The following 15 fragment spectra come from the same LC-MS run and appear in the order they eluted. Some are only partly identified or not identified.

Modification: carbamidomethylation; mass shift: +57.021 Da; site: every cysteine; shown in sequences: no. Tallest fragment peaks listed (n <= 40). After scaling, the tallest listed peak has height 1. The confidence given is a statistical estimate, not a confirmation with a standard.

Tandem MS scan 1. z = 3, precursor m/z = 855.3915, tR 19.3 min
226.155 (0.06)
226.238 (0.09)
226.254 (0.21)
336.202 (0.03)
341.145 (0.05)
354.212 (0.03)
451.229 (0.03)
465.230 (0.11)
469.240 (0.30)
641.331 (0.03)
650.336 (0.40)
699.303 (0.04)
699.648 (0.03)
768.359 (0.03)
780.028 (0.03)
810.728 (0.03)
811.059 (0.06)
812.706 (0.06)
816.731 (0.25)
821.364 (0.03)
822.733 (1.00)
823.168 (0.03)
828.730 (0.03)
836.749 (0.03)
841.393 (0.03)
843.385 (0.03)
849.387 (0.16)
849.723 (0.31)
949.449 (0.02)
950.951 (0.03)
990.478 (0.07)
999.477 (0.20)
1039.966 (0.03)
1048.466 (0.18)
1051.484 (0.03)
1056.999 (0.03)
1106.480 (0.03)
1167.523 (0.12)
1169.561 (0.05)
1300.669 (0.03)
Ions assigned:
b2: 226.155
b3-H2O: 336.202
internal-PQD: 341.145
b3: 354.212
b4-H2O: 451.229
y5: 465.230
b4: 469.240
y13-H2O++: 641.331
y13++: 650.336
y9: 821.364
parent-H3PO4+++: 822.733
parent-H2O+++: 849.387
parent-NH3+++: 849.723
y10: 949.449
y20-H3PO4++: 950.951
y21-H3PO4++: 999.477
y21-NH3++: 1039.966
y21++: 1048.466
y22-H3PO4++: 1056.999
b12-H3PO4: 1167.523
y24-H3PO4++: 1169.561
Possible sequences:
1) KPQDPPSSSSSS[Phospho]PPRKPSGDGSSSK | toss-up
2) KPQDPPS[Phospho]SSSSSPPRKPSGDGSSSK | long shot
3) KPQDPPSSSS[Phospho]SSPPRKPSGDGSSSK | long shot
4) KPQDPPSS[Phospho]SSSSPPRKPSGDGSSSK | long shot
The site of the modification is ambiguous.
Neutral mass: 2563.153 Da

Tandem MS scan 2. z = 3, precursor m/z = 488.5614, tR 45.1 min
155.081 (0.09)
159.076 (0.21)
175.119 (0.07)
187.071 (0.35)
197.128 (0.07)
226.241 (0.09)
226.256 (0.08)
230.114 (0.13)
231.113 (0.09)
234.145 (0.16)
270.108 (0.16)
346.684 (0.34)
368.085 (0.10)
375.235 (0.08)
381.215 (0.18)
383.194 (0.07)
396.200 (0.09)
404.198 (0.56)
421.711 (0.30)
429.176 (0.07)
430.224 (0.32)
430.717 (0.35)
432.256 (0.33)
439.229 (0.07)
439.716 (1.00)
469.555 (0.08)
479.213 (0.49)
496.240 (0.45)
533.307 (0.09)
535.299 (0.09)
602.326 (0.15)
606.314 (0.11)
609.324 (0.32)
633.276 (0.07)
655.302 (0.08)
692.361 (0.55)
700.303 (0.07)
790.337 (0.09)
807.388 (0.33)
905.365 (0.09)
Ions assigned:
b2: 155.081
y12+++: 469.555
y5: 535.299
y11-H3PO4++: 606.314
y11++: 655.302
Possible sequences:
1) GPLQHTQS[Phospho]MSGLK | toss-up
2) GPLQHTQSMS[Phospho]GLK | long shot
3) GPLQHT[Phospho]QSMSGLK | long shot
The site of the modification is ambiguous.
Neutral mass: 1462.662 Da

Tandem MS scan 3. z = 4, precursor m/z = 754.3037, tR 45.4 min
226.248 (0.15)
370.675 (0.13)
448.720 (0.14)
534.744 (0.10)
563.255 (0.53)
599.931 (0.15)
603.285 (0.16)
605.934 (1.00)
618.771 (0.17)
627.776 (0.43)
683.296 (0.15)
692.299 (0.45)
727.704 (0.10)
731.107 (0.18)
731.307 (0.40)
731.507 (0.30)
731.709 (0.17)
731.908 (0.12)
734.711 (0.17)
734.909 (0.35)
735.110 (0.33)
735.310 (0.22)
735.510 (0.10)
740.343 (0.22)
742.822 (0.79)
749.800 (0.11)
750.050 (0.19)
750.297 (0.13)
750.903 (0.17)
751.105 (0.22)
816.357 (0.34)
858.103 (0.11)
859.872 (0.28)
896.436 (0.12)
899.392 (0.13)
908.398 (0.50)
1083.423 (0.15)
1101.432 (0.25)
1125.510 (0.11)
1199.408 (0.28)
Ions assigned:
y6++: 370.675
y8++: 448.720
y10++: 534.744
y11++: 563.255
y5: 603.285
y17+++: 605.934
y12-H2O++: 618.771
y12++: 627.776
y13-H2O++: 683.296
y13++: 692.299
y6: 740.343
y14++: 742.822
parent-H2O++++: 749.800
parent-NH3++++: 750.050
parent-NH3++++ isotope: 750.297
y15++: 816.357
y16++: 859.872
y8: 896.436
y17-H2O++: 899.392
y17++: 908.398
b10-H3PO4: 1101.432
y11: 1125.510
b10: 1199.408
Possible sequences:
1) EKNS[Phospho]VSDDDEPSFTEEGGDGVHNEANR | toss-up
2) EKNSVS[Phospho]DDDEPSFTEEGGDGVHNEANR | long shot
The site of the modification is ambiguous.
Neutral mass: 3013.186 Da

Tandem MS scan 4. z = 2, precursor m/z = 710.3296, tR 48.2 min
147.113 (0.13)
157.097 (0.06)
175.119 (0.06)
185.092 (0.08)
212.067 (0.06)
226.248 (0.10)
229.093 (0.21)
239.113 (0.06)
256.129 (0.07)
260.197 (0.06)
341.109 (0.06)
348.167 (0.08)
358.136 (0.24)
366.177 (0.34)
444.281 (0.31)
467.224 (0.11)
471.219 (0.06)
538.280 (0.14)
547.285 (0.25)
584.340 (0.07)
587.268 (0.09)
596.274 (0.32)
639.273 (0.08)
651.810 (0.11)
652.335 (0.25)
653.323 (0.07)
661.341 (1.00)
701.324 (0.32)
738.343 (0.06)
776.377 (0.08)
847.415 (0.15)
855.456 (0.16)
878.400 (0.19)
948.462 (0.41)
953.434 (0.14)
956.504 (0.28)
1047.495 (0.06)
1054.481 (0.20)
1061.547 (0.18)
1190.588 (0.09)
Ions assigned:
y1: 147.113
internal-PS-CO: 157.097
internal-PS: 185.092
internal-HT: 239.113
y2: 260.197
b3-H2O: 348.167
b3: 366.177
y4: 444.281
b4: 467.224
y11-H3PO4++: 547.285
y6-H3PO4: 584.340
y11-H2O++: 587.268
y11++: 596.274
b6: 639.273
parent-H3PO4++: 661.341
parent-H2O++: 701.324
b7: 738.343
y9-H3PO4: 855.456
b9-H3PO4: 878.400
y9: 953.434
y10-H3PO4: 956.504
y10: 1054.481
Possible sequences:
1) DLHTGDVAS[Phospho]PSLK | near certain
Calculated mass: 1418.6443 Da; Backbone bonds with an ion: 8 of 12; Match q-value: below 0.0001; Neutral mass: 1418.645 Da; Order not fixed by the main ion series: D1-L2, G5-D6, A8-S9, P10-S11
Looks chimeric with: NNEITAEEITER/2 at m/z 709.84, with y1 175.119, b2 229.093, b3 358.136, b4 471.219, y6 776.377, y7 847.415, y8 948.462, y9 1061.547, y10 1190.588

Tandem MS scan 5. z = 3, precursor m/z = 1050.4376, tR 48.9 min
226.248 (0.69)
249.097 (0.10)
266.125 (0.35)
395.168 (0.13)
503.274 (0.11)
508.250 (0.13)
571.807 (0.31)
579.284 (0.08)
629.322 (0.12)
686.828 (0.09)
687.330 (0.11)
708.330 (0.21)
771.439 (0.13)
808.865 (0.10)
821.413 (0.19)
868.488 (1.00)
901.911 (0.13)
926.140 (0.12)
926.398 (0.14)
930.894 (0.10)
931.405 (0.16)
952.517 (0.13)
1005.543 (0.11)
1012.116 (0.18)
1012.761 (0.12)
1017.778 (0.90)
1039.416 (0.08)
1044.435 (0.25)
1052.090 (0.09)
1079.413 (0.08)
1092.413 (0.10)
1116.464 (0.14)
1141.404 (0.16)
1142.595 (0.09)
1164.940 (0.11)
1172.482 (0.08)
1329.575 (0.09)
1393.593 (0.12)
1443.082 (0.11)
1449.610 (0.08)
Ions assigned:
b2-NH3: 249.097
b2: 266.125
b3: 395.168
y8++: 503.274
b4: 508.250
y9++: 571.807
b5: 579.284
y10++: 629.322
y11++: 686.828
y11++ isotope: 687.330
b6: 708.330
y6: 771.439
y13++: 808.865
b7: 821.413
y7: 868.488
y15++: 930.894
y8: 1005.543
parent-H3PO4+++: 1017.778
parent-H2O+++: 1044.435
b19-H3PO4++: 1092.413
b19++: 1141.404
y9: 1142.595
y19++: 1164.940
y20-H3PO4++: 1172.482
y24-H3PO4++: 1393.593
Possible sequences:
1) HQEIAEIGDT[Phospho]DEDEDDDHHPPEELKR | near certain
Calculated mass: 3148.2895 Da; Backbone bonds with an ion: 14 of 25; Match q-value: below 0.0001; Neutral mass: 3148.291 Da; Order not fixed by the main ion series: H1-Q2, G8-D11, E12-D13, E14-D15, P21-R26

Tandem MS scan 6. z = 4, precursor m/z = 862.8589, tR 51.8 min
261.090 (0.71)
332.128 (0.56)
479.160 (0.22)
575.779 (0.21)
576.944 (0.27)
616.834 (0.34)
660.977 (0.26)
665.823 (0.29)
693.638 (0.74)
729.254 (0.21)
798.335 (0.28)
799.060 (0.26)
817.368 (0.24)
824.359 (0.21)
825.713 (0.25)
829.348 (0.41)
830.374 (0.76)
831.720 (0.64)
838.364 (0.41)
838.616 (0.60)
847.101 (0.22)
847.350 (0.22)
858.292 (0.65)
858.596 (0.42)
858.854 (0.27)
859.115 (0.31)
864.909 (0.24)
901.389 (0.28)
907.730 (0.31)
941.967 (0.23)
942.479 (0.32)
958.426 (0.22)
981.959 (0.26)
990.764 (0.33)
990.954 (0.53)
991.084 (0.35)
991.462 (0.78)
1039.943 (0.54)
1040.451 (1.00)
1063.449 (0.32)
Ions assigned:
b2: 261.090
b3: 332.128
b4: 479.160
y11-H3PO4++: 616.834
y11++: 665.823
y17+++: 693.638
b6: 729.254
y6-H2O: 817.368
parent-H3PO4++++: 838.364
parent-H3PO4++++ isotope: 838.616
b7: 858.292
parent-NH3++++: 858.596
parent-NH3++++ isotope: 858.854
y25+++: 990.764
y17-H3PO4++: 990.954
y17-H3PO4++ isotope: 991.462
y17++: 1039.943
y17++ isotope: 1040.451
y27+++: 1063.449
Possible sequences:
1) MEAM[Oxidation]SYEPETNAPSS[Phospho]PYHPAGNRT[Phospho]PERPR | likely
2) MEAM[Oxidation]SYEPETNAPS[Phospho]SPYHPAGNRT[Phospho]PERPR | long shot
The site of the modification is ambiguous.
Neutral mass: 3447.406 Da

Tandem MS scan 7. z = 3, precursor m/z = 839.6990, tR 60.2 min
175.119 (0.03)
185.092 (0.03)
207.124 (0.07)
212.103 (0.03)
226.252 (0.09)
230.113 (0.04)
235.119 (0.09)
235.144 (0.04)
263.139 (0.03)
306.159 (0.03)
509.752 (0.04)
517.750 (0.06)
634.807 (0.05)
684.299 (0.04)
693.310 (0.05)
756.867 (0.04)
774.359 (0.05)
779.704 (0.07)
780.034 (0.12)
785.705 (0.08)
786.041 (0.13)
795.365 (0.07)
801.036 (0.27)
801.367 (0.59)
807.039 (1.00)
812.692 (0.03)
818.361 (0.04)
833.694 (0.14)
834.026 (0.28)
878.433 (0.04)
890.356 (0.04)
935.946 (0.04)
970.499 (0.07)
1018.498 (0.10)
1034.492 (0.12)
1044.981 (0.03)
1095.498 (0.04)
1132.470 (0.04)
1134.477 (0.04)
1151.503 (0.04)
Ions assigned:
y1: 175.119
internal-PH-CO: 207.124
b2-H2O: 212.103
b2: 230.113
internal-PH: 235.119
y10-H3PO4++: 517.750
y12-H3PO4++: 634.807
b12-H2O++: 684.299
b12++: 693.310
y14-H3PO4++: 756.867
parent-H3PO4+++: 807.039
parent-CH4SO+++: 818.361
parent-H2O+++: 833.694
parent-NH3+++: 834.026
y16-H3PO4++: 878.433
b8-NH3: 890.356
y17-H3PO4++: 935.946
y10-H3PO4: 1034.492
y19-H3PO4++: 1044.981
y20-H3PO4++: 1095.498
y10: 1132.470
b10-NH3: 1134.477
b10: 1151.503
Possible sequences:
1) QTTSMDKDMIPHPTSGS[Phospho]TLSM[Oxidation]R | long shot
2) QTTSMDKDMIPHPTS[Phospho]GSTLSM[Oxidation]R | long shot
3) QTTSMDKDMIPHPTSGSTLS[Phospho]M[Oxidation]R | long shot
4) QTTSMDKDMIPHPTSGST[Phospho]LSM[Oxidation]R | long shot
The site of the modification is ambiguous.
Neutral mass: 2516.075 Da

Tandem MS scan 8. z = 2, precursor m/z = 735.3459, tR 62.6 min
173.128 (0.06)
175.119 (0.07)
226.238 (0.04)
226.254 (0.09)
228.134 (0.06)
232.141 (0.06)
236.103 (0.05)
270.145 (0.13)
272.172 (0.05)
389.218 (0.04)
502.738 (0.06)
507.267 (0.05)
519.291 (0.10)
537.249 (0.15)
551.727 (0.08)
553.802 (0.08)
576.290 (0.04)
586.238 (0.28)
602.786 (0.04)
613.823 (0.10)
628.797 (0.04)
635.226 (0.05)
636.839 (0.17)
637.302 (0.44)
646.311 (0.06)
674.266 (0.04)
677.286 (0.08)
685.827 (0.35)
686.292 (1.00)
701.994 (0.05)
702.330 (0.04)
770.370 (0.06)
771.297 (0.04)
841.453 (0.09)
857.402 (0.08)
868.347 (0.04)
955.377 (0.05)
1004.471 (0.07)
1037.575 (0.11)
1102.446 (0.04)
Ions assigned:
y1: 175.119
b2: 228.134
y2: 272.172
y7: 771.297
Possible sequences:
1) QVVQMLTGSSS[Phospho]PR | long shot
2) QVVQMLT[Phospho]GSSSPR | long shot
3) QVVQMLTGS[Phospho]SSPR | long shot
4) QVVQMLTGSS[Phospho]SPR | long shot
The site of the modification is ambiguous.
Organism: Arabidopsis thaliana; Neutral mass: 1468.677 Da

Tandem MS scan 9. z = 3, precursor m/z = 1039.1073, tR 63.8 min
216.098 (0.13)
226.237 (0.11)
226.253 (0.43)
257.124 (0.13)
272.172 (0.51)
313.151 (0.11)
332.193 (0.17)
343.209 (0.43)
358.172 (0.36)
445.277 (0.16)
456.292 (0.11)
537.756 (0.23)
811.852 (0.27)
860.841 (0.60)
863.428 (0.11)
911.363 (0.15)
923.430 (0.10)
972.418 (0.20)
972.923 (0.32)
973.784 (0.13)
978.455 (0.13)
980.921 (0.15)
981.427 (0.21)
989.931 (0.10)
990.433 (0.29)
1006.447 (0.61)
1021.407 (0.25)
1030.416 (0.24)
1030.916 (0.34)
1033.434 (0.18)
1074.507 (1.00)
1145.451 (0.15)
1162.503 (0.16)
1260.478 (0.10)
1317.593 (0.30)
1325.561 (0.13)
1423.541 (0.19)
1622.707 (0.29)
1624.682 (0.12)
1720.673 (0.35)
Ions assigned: no ion series assigned
Possible sequences: none found
Neutral mass: 3114.300 Da

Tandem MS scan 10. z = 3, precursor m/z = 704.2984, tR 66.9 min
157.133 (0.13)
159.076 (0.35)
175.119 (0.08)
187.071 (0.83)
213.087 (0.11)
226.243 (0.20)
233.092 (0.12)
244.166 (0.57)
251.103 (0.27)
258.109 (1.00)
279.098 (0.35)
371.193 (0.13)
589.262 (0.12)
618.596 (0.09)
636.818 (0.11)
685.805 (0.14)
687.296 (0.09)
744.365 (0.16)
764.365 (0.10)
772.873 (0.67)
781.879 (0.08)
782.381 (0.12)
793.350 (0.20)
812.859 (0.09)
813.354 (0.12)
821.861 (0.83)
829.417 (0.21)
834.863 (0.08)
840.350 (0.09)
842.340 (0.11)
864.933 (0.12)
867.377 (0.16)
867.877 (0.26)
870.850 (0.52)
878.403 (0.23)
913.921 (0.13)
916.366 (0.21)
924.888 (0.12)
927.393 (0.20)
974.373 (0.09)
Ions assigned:
a2: 159.076
y1: 175.119
b2: 187.071
b3: 258.109
b4: 371.193
y15+++: 618.596
y11-H3PO4++: 685.805
y13-H3PO4++: 793.350
y14-H3PO4++: 821.861
y13++: 842.340
y14++: 870.850
y15-H3PO4++: 878.403
y16-H3PO4++: 913.921
y15++: 927.393
Possible sequences:
1) DAALGSQLS[Phospho]RPAS[Phospho]CNTFR | toss-up
2) DAALGSQLSRPAS[Phospho]CNT[Phospho]FR | long shot
3) DAALGSQLS[Phospho]RPASCNT[Phospho]FR | long shot
The site of the modification is ambiguous.
Neutral mass: 2109.873 Da

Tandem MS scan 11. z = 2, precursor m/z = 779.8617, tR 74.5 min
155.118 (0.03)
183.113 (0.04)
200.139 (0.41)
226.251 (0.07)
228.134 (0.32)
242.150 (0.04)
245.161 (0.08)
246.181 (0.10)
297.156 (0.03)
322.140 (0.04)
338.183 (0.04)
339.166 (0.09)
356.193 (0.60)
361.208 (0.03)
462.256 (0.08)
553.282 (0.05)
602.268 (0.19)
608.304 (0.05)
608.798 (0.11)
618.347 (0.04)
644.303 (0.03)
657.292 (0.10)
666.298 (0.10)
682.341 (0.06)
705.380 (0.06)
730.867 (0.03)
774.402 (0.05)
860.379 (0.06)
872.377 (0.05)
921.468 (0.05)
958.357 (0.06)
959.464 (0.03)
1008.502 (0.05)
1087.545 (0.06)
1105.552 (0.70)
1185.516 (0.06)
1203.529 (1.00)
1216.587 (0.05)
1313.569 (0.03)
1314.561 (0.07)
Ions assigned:
a2: 200.139
b2: 228.134
internal-LQ: 242.150
y2: 246.181
b3-H2O: 338.183
b3-NH3: 339.166
b3: 356.193
y3: 361.208
y4: 462.256
y11-H3PO4++: 553.282
y11++: 602.268
y6: 618.347
y12-H2O++: 657.292
y12++: 666.298
y7: 705.380
parent-H3PO4++: 730.867
y8-H3PO4: 774.402
y8: 872.377
y9-H3PO4: 921.468
y10-H3PO4: 1008.502
y11-H3PO4: 1105.552
y11-H2O: 1185.516
y11: 1203.529
y12-H2O: 1313.569
y12-NH3: 1314.561
Possible sequences:
1) NLQPSFS[Phospho]SGVTDVK | very likely
Calculated mass: 1557.7076 Da; Backbone bonds with an ion: 8 of 13; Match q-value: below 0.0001; Neutral mass: 1557.709 Da; Order not fixed by the main ion series: N1-L2, P4-F6, G9-V10, V13-K14

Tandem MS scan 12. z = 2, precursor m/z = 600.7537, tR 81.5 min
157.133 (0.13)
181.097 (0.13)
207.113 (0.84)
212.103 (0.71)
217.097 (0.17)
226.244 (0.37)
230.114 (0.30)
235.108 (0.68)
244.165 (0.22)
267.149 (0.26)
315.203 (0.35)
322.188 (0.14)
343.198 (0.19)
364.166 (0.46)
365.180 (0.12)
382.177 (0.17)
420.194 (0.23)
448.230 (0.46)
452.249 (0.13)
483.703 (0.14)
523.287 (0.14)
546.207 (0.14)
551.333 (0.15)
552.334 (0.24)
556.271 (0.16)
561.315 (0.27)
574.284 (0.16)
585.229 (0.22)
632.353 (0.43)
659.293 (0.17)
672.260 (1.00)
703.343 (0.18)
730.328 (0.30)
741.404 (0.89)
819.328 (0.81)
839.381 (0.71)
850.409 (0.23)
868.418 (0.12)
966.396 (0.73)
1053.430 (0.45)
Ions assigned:
a2: 207.113
b2-H2O: 217.097
b2: 235.108
y2: 244.165
b3-H2O: 364.166
b3: 382.177
y8++: 483.703
y6-H3PO4: 574.284
y5: 585.229
y6: 672.260
y7: 819.328
y8-H3PO4: 868.418
y8: 966.396
y9: 1053.430
Possible sequences:
1) FSFFSSSS[Phospho]PK | likely
2) FSFFSSS[Phospho]SPK | long shot
3) FSFFSS[Phospho]SSPK | long shot
The site of the modification is ambiguous.
Neutral mass: 1199.493 Da

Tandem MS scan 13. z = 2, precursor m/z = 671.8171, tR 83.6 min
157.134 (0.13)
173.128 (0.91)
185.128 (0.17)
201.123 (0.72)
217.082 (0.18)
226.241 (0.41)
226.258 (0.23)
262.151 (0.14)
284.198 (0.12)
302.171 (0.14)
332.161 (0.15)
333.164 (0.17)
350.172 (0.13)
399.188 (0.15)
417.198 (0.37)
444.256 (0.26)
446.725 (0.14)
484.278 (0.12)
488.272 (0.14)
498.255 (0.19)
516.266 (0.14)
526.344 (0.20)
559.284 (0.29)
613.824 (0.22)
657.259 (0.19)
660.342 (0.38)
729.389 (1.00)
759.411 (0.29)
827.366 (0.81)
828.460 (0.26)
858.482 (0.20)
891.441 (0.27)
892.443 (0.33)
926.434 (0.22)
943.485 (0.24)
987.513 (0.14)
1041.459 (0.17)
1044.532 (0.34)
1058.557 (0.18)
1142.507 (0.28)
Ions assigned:
a2: 173.128
b2: 201.123
internal-TD: 217.082
y2: 262.151
b3: 302.171
b4-H2O: 399.188
b4: 417.198
y4-H3PO4: 444.256
a5: 488.272
b5-H2O: 498.255
b5: 516.266
y5-H3PO4: 559.284
y5: 657.259
y7-H3PO4: 729.389
y7: 827.366
y8-H3PO4: 828.460
y8: 926.434
y9-H3PO4: 943.485
y9: 1041.459
y10-H3PO4: 1044.532
y10: 1142.507
Possible sequences:
1) SLTDVGLDLS[Phospho]SR | very likely
2) SLTDVGLDLSS[Phospho]R | long shot
The site of the modification is ambiguous.
Calculated mass: 1341.6177 Da; Backbone bonds with an ion: 6 of 11; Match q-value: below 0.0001; Neutral mass: 1341.620 Da; Order not fixed by the main ion series: S1-L2, G6-L7, D8-S10, S11-R12

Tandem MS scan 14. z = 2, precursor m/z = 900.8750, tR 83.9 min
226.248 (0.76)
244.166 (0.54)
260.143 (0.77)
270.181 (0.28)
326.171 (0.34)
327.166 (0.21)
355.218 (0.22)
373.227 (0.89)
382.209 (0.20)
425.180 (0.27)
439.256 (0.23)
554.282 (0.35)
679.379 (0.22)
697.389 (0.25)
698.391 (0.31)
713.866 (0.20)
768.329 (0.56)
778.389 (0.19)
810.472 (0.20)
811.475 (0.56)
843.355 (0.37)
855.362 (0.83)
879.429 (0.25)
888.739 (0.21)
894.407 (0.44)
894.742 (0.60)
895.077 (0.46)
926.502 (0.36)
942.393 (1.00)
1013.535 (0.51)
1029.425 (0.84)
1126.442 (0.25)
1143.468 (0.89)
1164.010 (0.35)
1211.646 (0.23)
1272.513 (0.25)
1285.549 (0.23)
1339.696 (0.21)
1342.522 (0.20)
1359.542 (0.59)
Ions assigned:
b4-H2O: 382.209
b7-H2O: 679.379
b7: 697.389
b8: 810.472
Possible sequences:
1) QGTLPTVIEEDDSSET[Phospho] | long shot
2) QGTLPTVIEEDDS[Phospho]SET | long shot
3) QGTLPTVIEEDDSS[Phospho]ET | long shot
The site of the modification is ambiguous.
Neutral mass: 1799.735 Da

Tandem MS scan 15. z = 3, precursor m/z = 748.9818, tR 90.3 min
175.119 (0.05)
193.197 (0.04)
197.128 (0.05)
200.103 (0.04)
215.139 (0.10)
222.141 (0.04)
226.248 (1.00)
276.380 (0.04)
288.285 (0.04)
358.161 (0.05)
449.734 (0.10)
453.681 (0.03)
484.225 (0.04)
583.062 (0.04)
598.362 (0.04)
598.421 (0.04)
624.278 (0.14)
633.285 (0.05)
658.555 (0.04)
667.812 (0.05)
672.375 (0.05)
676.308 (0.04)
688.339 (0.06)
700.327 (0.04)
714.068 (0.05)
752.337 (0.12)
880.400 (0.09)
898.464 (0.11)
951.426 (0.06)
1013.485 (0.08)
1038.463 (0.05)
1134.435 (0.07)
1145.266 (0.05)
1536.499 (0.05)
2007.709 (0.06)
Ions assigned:
y1: 175.119
a2: 215.139
b3: 358.161
y5: 624.278
b5: 633.285
y12-H3PO4++: 676.308
y6-CH4SO: 688.339
y6: 752.337
y7: 880.400
y8: 951.426
y9: 1038.463
Possible sequences:
1) ELDFQYS[Phospho]PFSAQQSM[Oxidation]QSR | near certain
Calculated mass: 2243.9195 Da; Backbone bonds with an ion: 8 of 17; Neutral mass: 2243.924 Da; Order not fixed by the main ion series: E1-D3, F4-Q5, Y6-F9, S14-S17

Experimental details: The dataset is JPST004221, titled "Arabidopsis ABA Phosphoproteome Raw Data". This sample is of Arabidopsis thaliana origin. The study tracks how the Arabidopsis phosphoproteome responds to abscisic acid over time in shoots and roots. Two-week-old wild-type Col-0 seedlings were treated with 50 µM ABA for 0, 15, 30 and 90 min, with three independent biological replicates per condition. Conditions of this sample: strain: Col-0; genotype: wild type; material: root; treatment: abscisic acid (ABA); dose: 50 µM; time: 0 min; extract: phosphopeptide enrichment (HAMMOC). Enzymatic digestion was performed using trypsin. Data were collected with HCD fragmentation on Q Exactive.